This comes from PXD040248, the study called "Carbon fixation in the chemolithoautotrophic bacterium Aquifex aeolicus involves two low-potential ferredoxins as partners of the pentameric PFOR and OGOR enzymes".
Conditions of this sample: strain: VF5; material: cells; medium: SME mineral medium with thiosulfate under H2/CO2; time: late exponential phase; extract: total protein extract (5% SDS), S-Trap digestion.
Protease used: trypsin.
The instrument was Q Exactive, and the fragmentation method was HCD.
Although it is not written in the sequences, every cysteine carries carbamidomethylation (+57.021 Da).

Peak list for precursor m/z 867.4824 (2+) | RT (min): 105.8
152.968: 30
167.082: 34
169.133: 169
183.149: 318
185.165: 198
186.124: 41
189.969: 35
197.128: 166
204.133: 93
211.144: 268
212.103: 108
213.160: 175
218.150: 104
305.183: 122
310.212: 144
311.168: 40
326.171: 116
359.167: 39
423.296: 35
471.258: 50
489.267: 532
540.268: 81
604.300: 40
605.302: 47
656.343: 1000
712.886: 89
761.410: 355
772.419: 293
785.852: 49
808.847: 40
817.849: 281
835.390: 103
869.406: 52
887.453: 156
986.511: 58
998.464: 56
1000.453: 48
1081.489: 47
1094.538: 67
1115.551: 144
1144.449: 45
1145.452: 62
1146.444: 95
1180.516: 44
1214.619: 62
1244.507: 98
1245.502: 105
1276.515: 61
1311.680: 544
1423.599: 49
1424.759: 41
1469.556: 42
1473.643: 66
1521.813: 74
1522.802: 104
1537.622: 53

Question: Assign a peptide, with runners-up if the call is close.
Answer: VIPLPVEVDPEKAEAK (prob. 90%)

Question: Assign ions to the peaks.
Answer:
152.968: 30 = n/a
167.082: 34 = n/a
169.133: 169 = internal PV-CO
183.149: 318 = internal IP-CO
185.165: 198 = a(2)+
186.124: 41 = n/a
189.969: 35 = n/a
197.128: 166 = internal PV
204.133: 93 = n/a
211.144: 268 = internal IP
212.103: 108 = n/a
213.160: 175 = b(2)+
218.150: 104 = y(2)+
305.183: 122 = n/a
310.212: 144 = b(3)+
311.168: 40 = n/a
326.171: 116 = internal PVE
359.167: 39 = n/a
423.296: 35 = b(4)+
471.258: 50 = n/a
489.267: 532 = n/a
540.268: 81 = internal PVEVD
604.300: 40 = n/a
605.302: 47 = n/a
656.343: 1000 = y(12)++
712.886: 89 = y(13)++
761.410: 355 = y(14)++
772.419: 293 = y(7)+
785.852: 49 = n/a
808.847: 40 = n/a
817.849: 281 = n/a
835.390: 103 = n/a
869.406: 52 = n/a
887.453: 156 = y(8)+
986.511: 58 = y(9)+
998.464: 56 = n/a
1000.453: 48 = n/a
1081.489: 47 = n/a
1094.538: 67 = n/a
1115.551: 144 = y(10)+
1144.449: 45 = n/a
1145.452: 62 = n/a
1146.444: 95 = n/a
1180.516: 44 = n/a
1214.619: 62 = y(11)+
1244.507: 98 = n/a
1245.502: 105 = n/a
1276.515: 61 = n/a
1311.680: 544 = y(12)+
1423.599: 49 = n/a
1424.759: 41 = y(13)+
1469.556: 42 = n/a
1473.643: 66 = n/a
1521.813: 74 = y(14)+
1522.802: 104 = n/a
1537.622: 53 = n/a